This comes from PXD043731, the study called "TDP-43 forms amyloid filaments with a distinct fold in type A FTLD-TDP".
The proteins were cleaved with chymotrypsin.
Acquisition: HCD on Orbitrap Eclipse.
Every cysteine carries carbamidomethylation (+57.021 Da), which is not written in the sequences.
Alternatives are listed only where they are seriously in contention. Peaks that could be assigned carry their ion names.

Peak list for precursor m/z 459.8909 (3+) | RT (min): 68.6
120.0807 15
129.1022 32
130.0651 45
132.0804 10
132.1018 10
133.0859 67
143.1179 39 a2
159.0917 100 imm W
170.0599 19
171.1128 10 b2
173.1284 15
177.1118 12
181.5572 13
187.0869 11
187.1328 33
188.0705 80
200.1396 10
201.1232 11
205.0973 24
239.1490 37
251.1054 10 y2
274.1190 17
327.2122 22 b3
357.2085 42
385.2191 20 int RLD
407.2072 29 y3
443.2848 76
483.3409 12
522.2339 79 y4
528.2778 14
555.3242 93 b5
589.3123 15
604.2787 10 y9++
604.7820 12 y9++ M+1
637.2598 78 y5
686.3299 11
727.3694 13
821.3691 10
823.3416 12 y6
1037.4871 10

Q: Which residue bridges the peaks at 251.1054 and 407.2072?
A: The spacing of 156.1018 matches arginine (R), whose residue mass is 156.1011.

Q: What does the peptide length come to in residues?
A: The peptide has 11 residues.

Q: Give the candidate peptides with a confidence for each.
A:
* GIRLDWDDRTM [99%]

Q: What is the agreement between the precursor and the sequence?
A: Using the theoretical m/z of 459.8908, one obtains an error of +0.1 ppm.

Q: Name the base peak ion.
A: The peak at m/z 159.0917 is the ion imm W, which here means the immonium ion of tryptophan.

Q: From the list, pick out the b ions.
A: b2, b3 and b5.